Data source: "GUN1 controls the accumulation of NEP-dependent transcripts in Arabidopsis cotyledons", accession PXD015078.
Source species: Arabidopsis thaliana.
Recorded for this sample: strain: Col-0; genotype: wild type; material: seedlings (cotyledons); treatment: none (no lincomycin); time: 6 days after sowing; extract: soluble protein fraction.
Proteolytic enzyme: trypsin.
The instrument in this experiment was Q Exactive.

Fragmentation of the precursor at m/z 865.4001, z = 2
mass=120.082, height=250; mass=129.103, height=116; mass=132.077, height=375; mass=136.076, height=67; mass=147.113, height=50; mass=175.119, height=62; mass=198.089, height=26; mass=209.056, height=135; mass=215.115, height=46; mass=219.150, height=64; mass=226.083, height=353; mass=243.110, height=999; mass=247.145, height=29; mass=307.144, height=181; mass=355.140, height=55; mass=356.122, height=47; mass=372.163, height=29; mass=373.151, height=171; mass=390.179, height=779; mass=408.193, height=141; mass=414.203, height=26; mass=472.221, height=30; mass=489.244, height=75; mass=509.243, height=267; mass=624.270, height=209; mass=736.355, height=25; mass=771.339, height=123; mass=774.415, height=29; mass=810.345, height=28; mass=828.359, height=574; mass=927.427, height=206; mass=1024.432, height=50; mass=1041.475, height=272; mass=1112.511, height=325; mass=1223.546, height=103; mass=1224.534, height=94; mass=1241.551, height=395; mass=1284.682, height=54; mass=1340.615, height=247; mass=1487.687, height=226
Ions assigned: 147.113 (y1+) | 307.144 (y2+) | 408.193 (y3+) | 509.243 (y4+) | 624.270 (y5+) | 771.339 (y6+) | 828.359 (y7+) | 927.427 (y8+) | 1041.475 (y9+) | 1112.511 (y10+) | 1241.551 (y11+) | 1340.615 (y12+) | 1487.687 (y13+) | 243.110 (b2+) | 390.179 (b3+) | 489.244 (b4+) | 129.103 (y1-H2O+) | 810.345 (y7-H2O+) | 1024.432 (y9-NH3+) | 1223.546 (y11-H2O+) | 1224.534 (y11-NH3+) | 226.083 (b2-NH3+) | 372.163 (b3-H2O+) | 373.151 (b3-NH3+) | 472.221 (b4-NH3+) | 215.115 (a2+) | 219.150 (FV-CO internal) | 247.145 (FV internal) | 414.203 (VEAN internal) | 120.082 (immonium F)
Sequence: NQFVEANVGFDTTC(cam)K
How sure: confident, 99%
Other contenders: none
PTMs: carbamidomethylation on C14
Chemical formula: C74H112N20O26S
Precursor error: +4.6 ppm
Share of listed intensity explained: 88%
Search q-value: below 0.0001
Observed mass: 1728.786 Da